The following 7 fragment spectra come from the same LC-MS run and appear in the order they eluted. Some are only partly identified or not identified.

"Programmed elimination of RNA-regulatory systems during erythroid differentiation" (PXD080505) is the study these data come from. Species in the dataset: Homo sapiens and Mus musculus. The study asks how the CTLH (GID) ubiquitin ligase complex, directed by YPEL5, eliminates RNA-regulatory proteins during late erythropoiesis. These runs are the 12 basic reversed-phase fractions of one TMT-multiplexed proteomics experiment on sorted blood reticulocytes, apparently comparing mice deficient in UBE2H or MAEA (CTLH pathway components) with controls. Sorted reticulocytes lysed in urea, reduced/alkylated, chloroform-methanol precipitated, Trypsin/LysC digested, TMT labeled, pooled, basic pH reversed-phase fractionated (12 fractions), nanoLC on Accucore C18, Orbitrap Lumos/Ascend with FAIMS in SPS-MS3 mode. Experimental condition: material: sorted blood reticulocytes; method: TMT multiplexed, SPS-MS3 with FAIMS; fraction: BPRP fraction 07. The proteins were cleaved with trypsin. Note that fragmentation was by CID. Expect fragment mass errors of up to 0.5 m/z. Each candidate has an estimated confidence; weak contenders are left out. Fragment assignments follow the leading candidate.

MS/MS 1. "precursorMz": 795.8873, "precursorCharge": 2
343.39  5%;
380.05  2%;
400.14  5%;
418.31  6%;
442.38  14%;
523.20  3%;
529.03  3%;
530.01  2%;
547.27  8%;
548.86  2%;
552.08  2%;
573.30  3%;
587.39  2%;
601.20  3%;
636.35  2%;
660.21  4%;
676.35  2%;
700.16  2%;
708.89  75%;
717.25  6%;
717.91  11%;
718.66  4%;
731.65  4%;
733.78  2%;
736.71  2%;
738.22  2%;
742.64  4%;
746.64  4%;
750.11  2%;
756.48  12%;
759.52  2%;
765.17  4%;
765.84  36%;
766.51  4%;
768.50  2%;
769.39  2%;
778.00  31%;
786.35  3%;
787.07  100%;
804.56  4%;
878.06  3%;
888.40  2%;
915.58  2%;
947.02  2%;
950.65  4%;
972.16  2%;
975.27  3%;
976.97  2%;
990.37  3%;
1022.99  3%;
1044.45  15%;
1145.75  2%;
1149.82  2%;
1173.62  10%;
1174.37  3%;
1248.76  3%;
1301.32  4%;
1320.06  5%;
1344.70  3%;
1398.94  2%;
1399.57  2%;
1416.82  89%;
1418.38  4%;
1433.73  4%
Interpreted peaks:
- y3 +QDR, 418.31
- y4 +E, 547.27
- y5 +E, 676.35
- y6 +Q, 804.56
- y10, 1248.76
- b1 +[+229.1629]-L, 343.39
- b2 +V, 442.38
- b6, 915.58
- b7 +E, 1044.45
- b8 +E, 1173.62
- b10 +QD, 1416.82
- b10^2+, 708.89
- y6-H2O, 786.35
- b10-NH3, 1399.57
- a5, 759.52
- prec-H2O^2+, 787.07
Potential peptides:
1) [+229.1629]-LVHGEQEEQDR and a sodium ion in place of a proton (+21.982 Da), position not fixed by the fragments 0.90
Protein match: Alpha-hemoglobin-stabilizing protein (Ahsp, Q9CY02)
Protein's organism: Mus musculus

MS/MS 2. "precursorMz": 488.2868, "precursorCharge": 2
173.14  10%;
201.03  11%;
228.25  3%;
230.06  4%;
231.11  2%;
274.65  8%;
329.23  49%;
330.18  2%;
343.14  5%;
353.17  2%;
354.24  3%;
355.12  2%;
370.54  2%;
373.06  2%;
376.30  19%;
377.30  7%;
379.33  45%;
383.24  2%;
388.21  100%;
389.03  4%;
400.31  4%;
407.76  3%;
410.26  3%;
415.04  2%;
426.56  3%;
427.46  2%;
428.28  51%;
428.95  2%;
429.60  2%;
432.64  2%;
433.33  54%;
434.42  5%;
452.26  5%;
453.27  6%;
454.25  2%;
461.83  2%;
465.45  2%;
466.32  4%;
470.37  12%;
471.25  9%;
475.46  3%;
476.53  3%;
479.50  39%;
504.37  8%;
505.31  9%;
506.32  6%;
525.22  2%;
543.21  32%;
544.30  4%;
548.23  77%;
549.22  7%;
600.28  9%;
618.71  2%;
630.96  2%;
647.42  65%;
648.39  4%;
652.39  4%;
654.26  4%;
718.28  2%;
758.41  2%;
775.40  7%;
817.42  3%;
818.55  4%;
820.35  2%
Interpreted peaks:
- y1 +K[+229.1629], 376.30
- y2 +G, 433.33
- y3 +D, 548.23
- y4 +V, 647.42
- y5 +Q, 775.40
- y5^2+, 388.21
- b2 +SI, 201.03
- b3 +Q, 329.23
- b4 +V, 428.28
- b5 +D, 543.21
- b6 +G, 600.28
- y5-NH3, 758.41
- b4-H2O, 410.26
- b5-H2O, 525.22
- a2, 173.14
- a4, 400.31
- prec-H2O^2+, 479.50
- y1 13C, 377.30
- y2 13C, 434.42
- b5 13C, 544.30
- y3 13C, 549.22
- y4 13C, 648.39
Potential peptides:
1) SIQVDGK[+229.1629] 0.98
Modifications: a TMT 6/10/11-plex tag on K7
Molecular formula: C39[13C]4H75N10[15N]O14
Monoisotopic mass: 974.5600 Da
Matched intensity: 74%

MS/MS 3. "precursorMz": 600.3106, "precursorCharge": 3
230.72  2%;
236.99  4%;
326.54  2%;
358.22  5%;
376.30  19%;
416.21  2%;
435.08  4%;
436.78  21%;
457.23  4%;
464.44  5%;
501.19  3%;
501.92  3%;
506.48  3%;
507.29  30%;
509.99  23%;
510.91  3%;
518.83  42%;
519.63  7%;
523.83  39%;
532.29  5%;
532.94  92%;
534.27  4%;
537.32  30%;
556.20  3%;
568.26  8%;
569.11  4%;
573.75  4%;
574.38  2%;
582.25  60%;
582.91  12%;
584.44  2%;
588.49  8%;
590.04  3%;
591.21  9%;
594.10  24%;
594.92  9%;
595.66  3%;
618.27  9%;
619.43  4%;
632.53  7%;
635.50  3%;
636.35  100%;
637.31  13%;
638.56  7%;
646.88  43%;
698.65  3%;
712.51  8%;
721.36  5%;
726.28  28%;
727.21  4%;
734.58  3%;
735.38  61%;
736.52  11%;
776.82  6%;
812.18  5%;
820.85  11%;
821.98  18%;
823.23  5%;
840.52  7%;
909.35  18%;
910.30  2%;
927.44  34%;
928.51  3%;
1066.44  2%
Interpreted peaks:
- y1 +K[+229.1629], 376.30
- y2 +M, 507.29
- y3 +E, 636.35
- y4 +V, 735.38
- y5^2+ +H, 436.78
- y7^2+ +NS, 537.32
- y11^2+, 721.36
- b2 +[+229.1629]-QV, 457.23
- b5 +D[-18.0106]GD, 726.28
- b6 +N, 840.52
- b7 +S, 927.44
- b8^2+ +H, 532.94
- b9^2+ +V, 582.25
- b10^2+ +E, 646.88
- y3-H2O, 618.27
- b7-H2O, 909.35
- b8-H2O^2+, 523.83
- b11^2+ or y11-H2O^2+, 712.51
- y3-H2O 13C, 619.43
- y3 13C, 637.31
- b5 13C, 727.21
- y4 13C, 736.52
- b7-H2O 13C, 910.30
- b7 13C, 928.51
Potential peptides:
1) [+229.1629]-QVD[-18.0106]GDNSHVEMK[+229.1629] 0.70
2) [+229.1629]-QVDGD[-18.0106]NSHVEMK[+229.1629] 0.20

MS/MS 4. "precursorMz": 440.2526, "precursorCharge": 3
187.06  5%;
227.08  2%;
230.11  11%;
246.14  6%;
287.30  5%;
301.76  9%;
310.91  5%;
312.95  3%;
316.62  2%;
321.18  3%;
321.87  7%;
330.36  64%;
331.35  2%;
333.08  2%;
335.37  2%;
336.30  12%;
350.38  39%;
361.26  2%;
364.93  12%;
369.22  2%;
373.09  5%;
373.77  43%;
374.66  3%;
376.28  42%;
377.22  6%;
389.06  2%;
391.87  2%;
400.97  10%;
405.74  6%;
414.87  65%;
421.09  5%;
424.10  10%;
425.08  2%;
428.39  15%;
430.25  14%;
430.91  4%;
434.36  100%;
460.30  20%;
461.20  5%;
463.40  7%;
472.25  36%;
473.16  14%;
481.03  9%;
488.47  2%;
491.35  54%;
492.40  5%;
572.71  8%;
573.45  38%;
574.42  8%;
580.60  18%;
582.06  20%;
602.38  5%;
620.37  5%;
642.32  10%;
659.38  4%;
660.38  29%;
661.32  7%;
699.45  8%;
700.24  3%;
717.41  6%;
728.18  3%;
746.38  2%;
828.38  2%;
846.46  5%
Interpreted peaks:
- y1 +K[+229.1629], 376.28
- y2 +D, 491.35
- y2^2+, 246.14
- y3 +E[-18.0106], 602.38
- y3^2+, 301.76
- y4 +G, 659.38
- y4^2+, 330.36
- y5 +S, 746.38
- y5^2+, 373.77
- y6^2+ +L, 430.25
- b1 +[+229.1629]-M, 361.26
- b2 +V, 460.30
- b3 +L, 573.45
- b4 +S, 660.38
- b5 +G, 717.41
- b6 +E[-18.0106], 828.38
- b6^2+, 414.87
- b7^2+ +D, 472.25
- y5-H2O^2+, 364.93
- b5-H2O, 699.45
- b5-H2O^2+, 350.38
- y4-NH3 or b4-H2O, 642.32
- prec-H2O^3+, 434.36
- y1 13C, 377.22
- b2 13C, 461.20
- y2 13C, 492.40
- b3 13C, 574.42
- b4 13C, 661.32
Potential peptides:
1) [+229.1629]-MVLSGE[-18.0106]DK[+229.1629] 0.75
2) [+229.1629]-MVLS[-18.0106]GEDK[+229.1629] 0.10

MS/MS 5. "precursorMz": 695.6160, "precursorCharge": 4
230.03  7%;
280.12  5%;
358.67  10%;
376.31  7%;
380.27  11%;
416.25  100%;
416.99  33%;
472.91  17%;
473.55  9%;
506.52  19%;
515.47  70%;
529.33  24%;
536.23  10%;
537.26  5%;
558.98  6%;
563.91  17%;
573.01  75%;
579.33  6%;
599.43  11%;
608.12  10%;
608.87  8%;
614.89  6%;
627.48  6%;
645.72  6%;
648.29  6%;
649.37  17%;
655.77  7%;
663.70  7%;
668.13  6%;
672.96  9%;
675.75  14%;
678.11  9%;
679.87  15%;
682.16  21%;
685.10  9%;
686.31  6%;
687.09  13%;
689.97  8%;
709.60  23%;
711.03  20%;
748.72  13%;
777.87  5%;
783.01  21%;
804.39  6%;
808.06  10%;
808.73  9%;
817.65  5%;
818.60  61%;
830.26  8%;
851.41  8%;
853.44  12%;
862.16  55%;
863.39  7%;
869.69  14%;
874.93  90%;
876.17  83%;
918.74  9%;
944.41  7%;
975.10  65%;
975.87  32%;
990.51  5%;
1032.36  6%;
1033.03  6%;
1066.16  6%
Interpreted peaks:
- y1 +K[+229.1629], 376.31
- y2 +C[+57.0215], 536.23
- y3 +I, 649.37
- y6^2+ +QTE[+21.9819], 515.47
- y10^2+, 709.60
- y11^2+ +F, 783.01
- y13^2+ +SA, 862.16
- y14^2+ +I, 918.74
- y15^2+ +L, 975.10
- y16^2+ +D, 1032.36
- b2^2+ +[+229.1629]-K[+229.1629]E, 358.67
- b3^2+ +D, 416.25
- b4 +L, 944.41
- b4^2+, 472.91
- b5^2+ +I, 529.33
- b8^2+ +SAF, 682.16
- b14^2+, 990.51
- b15^2+ +E[+21.9819], 1066.16
- b6^2+ or y7^2+, 573.01
- y12^2+ or b11^2+, 818.60
Potential peptides:
1) [+229.1629]-K[+229.1629]EDLISAFGTDDQTEIC[+57.0215]K[+229.1629] and a sodium ion in place of a proton (+21.982 Da), position not fixed by the fragments 0.90

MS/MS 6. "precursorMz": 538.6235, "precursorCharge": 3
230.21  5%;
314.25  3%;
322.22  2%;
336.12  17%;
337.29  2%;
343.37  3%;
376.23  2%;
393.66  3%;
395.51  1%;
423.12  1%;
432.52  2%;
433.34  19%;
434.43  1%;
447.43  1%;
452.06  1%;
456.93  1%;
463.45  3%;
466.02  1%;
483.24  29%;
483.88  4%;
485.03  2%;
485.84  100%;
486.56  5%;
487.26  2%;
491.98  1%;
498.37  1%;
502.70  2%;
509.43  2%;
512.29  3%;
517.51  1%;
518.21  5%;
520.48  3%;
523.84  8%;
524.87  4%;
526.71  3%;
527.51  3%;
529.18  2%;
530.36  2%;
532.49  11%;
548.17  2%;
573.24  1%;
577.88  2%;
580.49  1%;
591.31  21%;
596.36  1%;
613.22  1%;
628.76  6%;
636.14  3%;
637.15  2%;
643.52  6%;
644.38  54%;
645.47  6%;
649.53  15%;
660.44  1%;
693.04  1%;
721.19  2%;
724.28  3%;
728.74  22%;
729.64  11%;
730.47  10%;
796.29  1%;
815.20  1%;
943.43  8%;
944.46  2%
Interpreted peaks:
- y2 +GK[+229.1629], 433.34
- y4 +TD, 649.53
- y5^2+ +D[+21.9819], 393.66
- y7^2+ +LA, 485.84
- b1 +[+229.1629]-I, 343.37
- b3 +WD, 644.38
- b6^2+ +LAD[+21.9819], 483.24
- b8^2+ +TD, 591.31
- y2 13C, 434.43
- b3 13C, 645.47
Potential peptides:
1) [+229.1629]-IWDLADTDGK[+229.1629] + a sodium ion in place of a proton (+21.982 Da) (site open) 0.90

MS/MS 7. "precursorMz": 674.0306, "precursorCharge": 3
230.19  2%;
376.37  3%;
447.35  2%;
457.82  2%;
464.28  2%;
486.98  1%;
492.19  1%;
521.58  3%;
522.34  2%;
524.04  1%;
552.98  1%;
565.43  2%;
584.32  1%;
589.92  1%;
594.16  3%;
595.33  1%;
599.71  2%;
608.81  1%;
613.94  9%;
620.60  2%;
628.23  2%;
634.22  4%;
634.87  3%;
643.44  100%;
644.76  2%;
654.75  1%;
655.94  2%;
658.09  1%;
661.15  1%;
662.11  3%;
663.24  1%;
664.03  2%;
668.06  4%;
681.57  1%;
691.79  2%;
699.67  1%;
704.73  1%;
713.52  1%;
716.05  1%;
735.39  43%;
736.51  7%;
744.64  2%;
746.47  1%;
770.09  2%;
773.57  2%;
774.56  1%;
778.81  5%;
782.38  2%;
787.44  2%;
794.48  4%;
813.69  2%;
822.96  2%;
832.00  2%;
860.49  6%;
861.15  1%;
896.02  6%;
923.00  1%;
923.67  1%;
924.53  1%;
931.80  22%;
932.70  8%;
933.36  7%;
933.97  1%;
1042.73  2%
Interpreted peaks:
- y1 +K[+229.1629], 376.37
- y5, 794.48
- y7 +PE[+21.9819], 1042.73
- y10^2+ +VGS, 643.44
- y14^2+, 860.49
- b4, 620.60
- b5 +D, 735.39
- b10^2+, 613.94
- b13^2+ +ISF, 787.44
- b14^2+ +A, 822.96
- b5 13C, 736.51
Potential peptides:
1) [+229.1629]-AYGVDVGSPEISFAK[+229.1629] plus a sodium ion in place of a proton (+21.982 Da), site not determined 0.90
Protein match: FRY like transcription coactivator (Fryl, F8VQ05)
Protein's organism: Mus musculus